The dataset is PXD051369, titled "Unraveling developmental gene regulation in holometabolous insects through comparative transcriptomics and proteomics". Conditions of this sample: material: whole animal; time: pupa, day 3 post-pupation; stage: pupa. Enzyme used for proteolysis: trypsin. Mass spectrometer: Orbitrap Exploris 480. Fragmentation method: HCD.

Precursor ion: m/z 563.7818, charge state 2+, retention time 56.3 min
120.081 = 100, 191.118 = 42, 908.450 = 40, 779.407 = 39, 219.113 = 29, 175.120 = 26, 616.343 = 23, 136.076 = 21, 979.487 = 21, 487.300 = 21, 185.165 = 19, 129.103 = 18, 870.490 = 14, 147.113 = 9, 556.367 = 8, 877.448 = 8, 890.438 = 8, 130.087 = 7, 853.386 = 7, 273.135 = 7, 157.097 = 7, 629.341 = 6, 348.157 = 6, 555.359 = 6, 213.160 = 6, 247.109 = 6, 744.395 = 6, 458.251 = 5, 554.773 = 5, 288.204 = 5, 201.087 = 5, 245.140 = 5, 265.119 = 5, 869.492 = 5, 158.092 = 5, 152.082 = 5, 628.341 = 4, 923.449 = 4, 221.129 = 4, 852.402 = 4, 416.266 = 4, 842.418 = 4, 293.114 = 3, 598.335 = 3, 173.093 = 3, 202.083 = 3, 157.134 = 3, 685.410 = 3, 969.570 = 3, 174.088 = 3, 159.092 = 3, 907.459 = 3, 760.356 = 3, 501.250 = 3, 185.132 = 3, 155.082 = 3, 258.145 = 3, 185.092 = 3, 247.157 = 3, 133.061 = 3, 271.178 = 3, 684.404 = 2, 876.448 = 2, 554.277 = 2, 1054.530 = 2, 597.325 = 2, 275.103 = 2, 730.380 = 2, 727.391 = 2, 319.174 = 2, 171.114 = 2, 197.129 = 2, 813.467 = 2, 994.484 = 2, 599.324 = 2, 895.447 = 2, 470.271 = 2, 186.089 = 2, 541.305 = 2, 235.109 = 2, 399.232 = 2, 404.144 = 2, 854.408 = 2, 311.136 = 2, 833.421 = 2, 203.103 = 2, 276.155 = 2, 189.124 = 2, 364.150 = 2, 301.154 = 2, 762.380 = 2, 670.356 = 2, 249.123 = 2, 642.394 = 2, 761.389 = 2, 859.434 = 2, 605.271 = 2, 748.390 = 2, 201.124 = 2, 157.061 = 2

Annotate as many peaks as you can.
F immonium at 120.08, a2 at 191.12, y7 at 908.45, y6 at 779.41, b2 at 219.11, y1 at 175.12, y5 at 616.34, Y immonium at 136.08, y8 at 979.49, y4 at 487.30, y7-H2O at 890.44, b3 at 348.16, precursor-H2O++ at 554.77, y2 at 288.20, internal AE at 201.09, internal EY-CO at 265.12, y1-NH3 at 158.09, y3 at 416.27, internal EY at 293.11, y5-H2O at 598.34, internal AE-CO at 173.09, y2-NH3 at 271.18, internal EY-H2O at 275.10, y4-NH3 at 470.27, y3-NH3 at 399.23, internal AEY at 364.15, y6-NH3 at 762.38

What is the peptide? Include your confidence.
{"FAEYEAQLR": "99%"}

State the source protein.
TAR DNA-binding protein 43 (RBP2, Q1HDZ2), residues 136 to 144.